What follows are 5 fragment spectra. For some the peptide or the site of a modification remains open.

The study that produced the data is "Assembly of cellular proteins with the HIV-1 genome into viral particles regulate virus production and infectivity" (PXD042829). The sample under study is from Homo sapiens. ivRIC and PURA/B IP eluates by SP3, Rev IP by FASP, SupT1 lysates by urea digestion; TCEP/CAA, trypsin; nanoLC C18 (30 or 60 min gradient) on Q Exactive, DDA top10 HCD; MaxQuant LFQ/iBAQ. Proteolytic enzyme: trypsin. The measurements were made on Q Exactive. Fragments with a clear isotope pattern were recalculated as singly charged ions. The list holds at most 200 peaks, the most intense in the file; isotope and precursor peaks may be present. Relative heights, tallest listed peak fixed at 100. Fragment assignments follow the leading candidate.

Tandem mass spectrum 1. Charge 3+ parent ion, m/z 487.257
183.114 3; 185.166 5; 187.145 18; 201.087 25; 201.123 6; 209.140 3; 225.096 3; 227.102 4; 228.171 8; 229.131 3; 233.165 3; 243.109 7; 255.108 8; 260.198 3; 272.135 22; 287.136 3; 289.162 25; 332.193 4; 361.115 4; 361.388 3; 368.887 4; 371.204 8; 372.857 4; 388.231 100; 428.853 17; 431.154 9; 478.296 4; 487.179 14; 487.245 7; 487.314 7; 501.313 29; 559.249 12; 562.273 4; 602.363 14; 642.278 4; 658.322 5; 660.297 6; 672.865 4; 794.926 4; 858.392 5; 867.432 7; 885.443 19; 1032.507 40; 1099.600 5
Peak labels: 388.23: y(3); 1032.51: y(9); 501.31: y(4); 289.16: y(2); 201.09: b(2); 272.14: y(2)-NH3; 885.44: y(8); 602.36: y(5); 431.15: int. FEGD[-18.0106]; 371.20: y(3)-NH3; 228.17: int. VK; 867.43: y(8)-H2O; 858.39: b(8)
Best match: AEVKFEGD[-18.0106]TLVNR
Probability: 0.50
Close rivals: AEVKFE[-18.0106]GDTLVNR 0.40
Neutral mass: 1458.749 Da

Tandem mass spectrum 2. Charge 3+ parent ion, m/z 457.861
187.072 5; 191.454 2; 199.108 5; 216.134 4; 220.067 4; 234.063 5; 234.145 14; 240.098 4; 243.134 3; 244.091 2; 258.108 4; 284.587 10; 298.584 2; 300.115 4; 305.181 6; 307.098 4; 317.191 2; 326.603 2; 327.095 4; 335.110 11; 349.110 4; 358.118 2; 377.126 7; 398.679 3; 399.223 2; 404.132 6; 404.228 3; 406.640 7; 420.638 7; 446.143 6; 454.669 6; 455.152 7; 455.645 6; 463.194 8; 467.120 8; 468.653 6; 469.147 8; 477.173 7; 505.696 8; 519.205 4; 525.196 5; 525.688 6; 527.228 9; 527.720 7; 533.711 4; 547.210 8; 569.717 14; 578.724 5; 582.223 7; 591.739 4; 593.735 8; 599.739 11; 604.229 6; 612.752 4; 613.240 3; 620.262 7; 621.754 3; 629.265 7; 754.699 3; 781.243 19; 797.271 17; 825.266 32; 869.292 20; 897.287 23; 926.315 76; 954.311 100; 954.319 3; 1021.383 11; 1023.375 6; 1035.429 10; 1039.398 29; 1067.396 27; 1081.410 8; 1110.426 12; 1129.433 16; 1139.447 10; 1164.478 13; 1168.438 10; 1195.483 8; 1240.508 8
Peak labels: 954.31: b(9); 926.32: a(9); 825.27: b(8); 1039.40: a(10); 1067.40: b(10); 797.27: a(8); 234.15: y(2); 1240.51: y(11)-NH3; 467.12: b(5); 620.26: y(11)-H2O²⁺; 629.27: y(11)²⁺; 305.18: y(3); 216.13: y(2)-H2O
Best match: GGGEQETQELASK with a calcium ion in place of two protons (+37.947 Da); the site is not settled
Probability: 0.90
Neutral mass: 1370.561 Da

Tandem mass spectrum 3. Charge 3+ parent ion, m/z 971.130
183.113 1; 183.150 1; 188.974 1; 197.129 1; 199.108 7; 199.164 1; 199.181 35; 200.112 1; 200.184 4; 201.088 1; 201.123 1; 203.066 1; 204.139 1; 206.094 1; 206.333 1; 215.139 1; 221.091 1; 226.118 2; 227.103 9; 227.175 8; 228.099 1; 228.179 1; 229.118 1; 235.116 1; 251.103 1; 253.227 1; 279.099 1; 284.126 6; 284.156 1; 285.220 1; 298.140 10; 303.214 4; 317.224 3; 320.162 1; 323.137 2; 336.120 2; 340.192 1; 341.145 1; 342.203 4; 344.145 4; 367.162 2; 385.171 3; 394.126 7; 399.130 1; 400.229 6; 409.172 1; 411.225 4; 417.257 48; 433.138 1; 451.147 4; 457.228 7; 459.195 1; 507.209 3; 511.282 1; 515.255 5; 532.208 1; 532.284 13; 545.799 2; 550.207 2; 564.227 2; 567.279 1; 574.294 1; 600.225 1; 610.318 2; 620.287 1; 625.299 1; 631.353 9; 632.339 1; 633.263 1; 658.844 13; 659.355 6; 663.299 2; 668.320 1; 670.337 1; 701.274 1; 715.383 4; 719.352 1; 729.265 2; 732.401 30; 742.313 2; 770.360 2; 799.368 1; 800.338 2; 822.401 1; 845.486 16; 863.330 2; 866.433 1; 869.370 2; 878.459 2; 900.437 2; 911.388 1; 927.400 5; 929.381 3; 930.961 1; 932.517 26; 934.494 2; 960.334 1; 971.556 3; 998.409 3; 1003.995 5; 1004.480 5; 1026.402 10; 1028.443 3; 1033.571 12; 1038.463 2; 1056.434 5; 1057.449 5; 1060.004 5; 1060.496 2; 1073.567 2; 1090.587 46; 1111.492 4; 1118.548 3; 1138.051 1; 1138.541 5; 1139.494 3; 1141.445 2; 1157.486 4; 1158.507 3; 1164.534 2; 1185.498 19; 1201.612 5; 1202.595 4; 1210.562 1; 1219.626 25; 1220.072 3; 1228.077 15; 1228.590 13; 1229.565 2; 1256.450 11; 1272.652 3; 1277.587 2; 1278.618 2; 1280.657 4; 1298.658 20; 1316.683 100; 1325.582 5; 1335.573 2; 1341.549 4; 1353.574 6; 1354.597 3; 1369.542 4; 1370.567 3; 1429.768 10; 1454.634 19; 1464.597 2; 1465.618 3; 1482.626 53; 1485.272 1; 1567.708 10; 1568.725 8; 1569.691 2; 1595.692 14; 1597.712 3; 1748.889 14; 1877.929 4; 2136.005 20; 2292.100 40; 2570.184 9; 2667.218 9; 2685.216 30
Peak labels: 1316.68: y(12); 1482.63: b(13); 417.26: y(3); 1090.59: y(10); 2292.10: y(21); 199.18: a(2); 732.40: y(6); 2685.22: y(24); 932.52: y(8); 1219.63: y(11); 2136.01: y(19); 1298.66: y(12)-H2O; 1454.63: a(13); 1185.50: b(10); 845.49: y(7); 1228.08: y(22)²⁺; 1595.69: b(14); 532.28: y(4); 658.84: y(12)²⁺; 1033.57: y(9); 298.14: int. PAE; 1429.77: y(13); 1567.71: a(14); 2570.18: y(23); 631.35: y(5); 227.10: int. PE; 2667.22: y(24)-H2O; 227.18: b(2); 1568.73: a(14) M+1; 457.23: b(4); 199.11: int. PE-CO; 394.13: int. DDY; 1353.57: b(12); 284.13: int. PEG; 400.23: y(3)-NH3; 515.26: y(4)-NH3; 1004.00: y(18)²⁺; 1060.00: y(19)-NH3²⁺; 1325.58: a(12); 1201.61: y(11)-H2O; 1202.60: y(11)-NH3; 200.18: a(2) M+1; 303.21: y(2); 715.38: y(13)²⁺; 1877.93: y(17); 344.15: int. IDD; 411.23: int. PAEL; 342.20: b(3); 451.15: int. DDYG; 507.21: int. IDDY; 385.17: int. PEGT; 1335.57: b(12)-H2O; 1073.57: y(10)-NH3; 545.80: y(10)²⁺; 610.32: y(11)²⁺; 336.12: int. DYG; 1464.60: b(13)-H2O; 229.12: int. ID; 279.10: int. DY; 215.14: int. LT; 1138.05: y(21)-NH3²⁺; 930.96: y(17)-NH3²⁺; 183.11: int. SL-H2O; 620.29: b(5); 320.16: int. YGV; 201.12: int. SL; 251.10: int. DY-CO; 197.13: int. LT-H2O; 201.09: int. AE; 221.09: int. YG; 228.18: b(2) M+1; 200.11: int. PE-CO M+1
Best match: LIDDYGVEEEPAELPEGTSLTVDNKR, carrying a sodium ion in place of a proton (+21.982 Da) at an undetermined site
Probability: 0.90
Neutral mass: 2910.368 Da

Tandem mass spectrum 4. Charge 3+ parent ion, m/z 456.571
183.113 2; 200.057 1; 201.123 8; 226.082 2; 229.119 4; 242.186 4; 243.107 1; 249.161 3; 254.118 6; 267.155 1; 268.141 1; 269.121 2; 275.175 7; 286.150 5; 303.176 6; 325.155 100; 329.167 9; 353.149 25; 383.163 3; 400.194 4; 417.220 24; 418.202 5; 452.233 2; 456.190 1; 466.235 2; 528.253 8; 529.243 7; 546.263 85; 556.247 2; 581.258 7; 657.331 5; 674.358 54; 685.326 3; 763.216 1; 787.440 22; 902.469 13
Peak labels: 325.16: a(2); 546.26: y(4); 674.36: y(5); 353.15: b(2); 417.22: y(3); 787.44: y(6); 902.47: y(7); 329.17: y(5)-NH3²⁺; 201.12: int. LD-CO; 528.25: y(4)-H2O; 581.26: b(4); 303.18: y(2); 286.15: y(2)-NH3; 657.33: y(5)-NH3; 400.19: y(3)-NH3; 229.12: int. LD; 242.19: int. LK; 466.24: b(3); 243.11: int. NQ
Best match: [+26.0157]-YYLDLKENQR
Probability: 0.85
Cleavages seen: 7 of 9 | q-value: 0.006 | Neutral mass: 1366.691 Da

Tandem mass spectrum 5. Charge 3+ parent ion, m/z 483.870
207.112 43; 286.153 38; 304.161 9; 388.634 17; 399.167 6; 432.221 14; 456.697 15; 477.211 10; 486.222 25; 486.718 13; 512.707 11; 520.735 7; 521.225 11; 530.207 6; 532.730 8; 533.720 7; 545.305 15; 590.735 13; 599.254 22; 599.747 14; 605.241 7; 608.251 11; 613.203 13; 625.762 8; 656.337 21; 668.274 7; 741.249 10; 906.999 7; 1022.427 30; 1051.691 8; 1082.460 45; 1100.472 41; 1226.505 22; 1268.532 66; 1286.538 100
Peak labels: 1286.54: y(10); 1268.53: y(10)-H2O; 1082.46: y(8)-H2O; 207.11: a(2); 1100.47: y(8); 286.15: y(2)-H2O; 599.25: y(9)-H2O²⁺; 656.34: y(5)-H2O; 388.63: b(6)²⁺; 545.31: y(4); 432.22: y(3); 608.25: y(9)²⁺; 304.16: y(2)
Best match: YADEMKEIQER with a calcium ion in place of two protons (+37.947 Da) (unlocalised)
Probability: 0.90
Neutral mass: 1448.588 Da